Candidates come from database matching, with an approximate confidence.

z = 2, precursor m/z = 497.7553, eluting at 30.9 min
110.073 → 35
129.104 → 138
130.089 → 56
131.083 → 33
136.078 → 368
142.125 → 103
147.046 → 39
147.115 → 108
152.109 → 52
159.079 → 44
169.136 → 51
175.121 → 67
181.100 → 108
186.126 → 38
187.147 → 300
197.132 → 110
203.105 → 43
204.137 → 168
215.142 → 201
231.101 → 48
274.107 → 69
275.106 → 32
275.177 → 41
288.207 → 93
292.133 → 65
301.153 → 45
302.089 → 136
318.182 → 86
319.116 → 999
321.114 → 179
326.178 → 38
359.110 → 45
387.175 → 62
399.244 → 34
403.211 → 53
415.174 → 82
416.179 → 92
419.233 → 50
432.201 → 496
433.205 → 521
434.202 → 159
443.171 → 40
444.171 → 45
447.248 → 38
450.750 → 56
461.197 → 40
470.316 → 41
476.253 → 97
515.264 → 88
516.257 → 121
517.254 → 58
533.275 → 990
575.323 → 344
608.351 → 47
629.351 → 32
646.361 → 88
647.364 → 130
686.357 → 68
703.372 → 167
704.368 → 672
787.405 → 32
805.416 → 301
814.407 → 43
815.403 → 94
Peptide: YQAEDLAGK, probability 0.70
Peak identities: 129.104 = y1-H2O+; 130.089 = y1-NH3+; 136.078 = immonium Y; 147.115 = y1+; 186.126 = y2-H2O+; 204.137 = y2+; 275.106 = b2-NH3+; 275.177 = y3+; 292.133 = b2+; 703.372 = y7+; 814.407 = y8-NH3+

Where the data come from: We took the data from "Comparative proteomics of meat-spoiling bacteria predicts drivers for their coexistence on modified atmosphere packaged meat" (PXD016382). Five meat-spoiling bacteria (Brochothrix thermosphacta and four lactic acid bacteria of the genera Carnobacterium and Leuconostoc) were grown in a meat simulation medium under constant aeration with air, 100% N2, 30% CO2/70% O2 or 30% CO2/70% N2. The study asks how oxygen and carbon dioxide reshape each species' proteome, using label-free quantitative proteomics of exponential-phase cells from triplicate cultures. The sample: material: bacterial cells; medium: meat simulation medium; time: exponential growth phase. Digestion enzyme: trypsin. These are HCD spectra acquired on Q Exactive HF-X.